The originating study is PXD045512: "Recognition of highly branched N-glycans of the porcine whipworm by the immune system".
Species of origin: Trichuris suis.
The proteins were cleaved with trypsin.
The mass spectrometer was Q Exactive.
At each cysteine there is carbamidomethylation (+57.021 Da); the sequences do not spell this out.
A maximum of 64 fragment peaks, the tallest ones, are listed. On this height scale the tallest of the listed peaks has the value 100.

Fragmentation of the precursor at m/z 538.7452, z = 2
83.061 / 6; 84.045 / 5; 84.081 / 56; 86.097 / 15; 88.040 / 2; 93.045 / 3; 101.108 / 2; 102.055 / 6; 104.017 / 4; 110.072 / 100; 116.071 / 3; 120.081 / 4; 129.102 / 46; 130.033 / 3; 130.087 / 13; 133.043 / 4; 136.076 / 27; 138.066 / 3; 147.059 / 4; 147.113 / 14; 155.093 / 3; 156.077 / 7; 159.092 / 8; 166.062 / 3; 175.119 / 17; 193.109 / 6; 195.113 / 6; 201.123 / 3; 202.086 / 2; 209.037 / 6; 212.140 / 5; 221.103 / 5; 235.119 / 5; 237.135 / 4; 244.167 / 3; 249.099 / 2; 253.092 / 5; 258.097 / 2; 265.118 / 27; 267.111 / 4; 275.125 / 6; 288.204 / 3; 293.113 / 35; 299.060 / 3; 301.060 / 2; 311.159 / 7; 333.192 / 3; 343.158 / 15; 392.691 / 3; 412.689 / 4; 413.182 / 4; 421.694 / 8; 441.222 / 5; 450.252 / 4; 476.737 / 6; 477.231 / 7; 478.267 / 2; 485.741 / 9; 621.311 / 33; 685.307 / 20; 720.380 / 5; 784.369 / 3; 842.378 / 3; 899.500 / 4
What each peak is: Imm-H = 110.07 | b2 = 293.11 | y5-64 = 621.31 | a2 = 265.12 | Imm-Y = 136.08 | y5 = 685.31 | y1 = 175.12 | y5(2+) = 343.16 | y5-64(2+) = 311.16 | Imm-E = 102.06 | y6-64 = 720.38 | y3 = 441.22 | Imm-E-18 = 84.05 | y6(2+) = 392.69 | y6 = 784.37
Sequences that fit:
1. YEVPM[Oxidation]HER [95%]
Mods: oxidation on M5
Monoisotopic mass: 1075.4757 Da
Mass error: +0.2 ppm
Bonds covered: 4 of 7
Observed mass: 1075.476 Da
Residues the ladder does not order: Y1-E2, P4-M5, H6-E7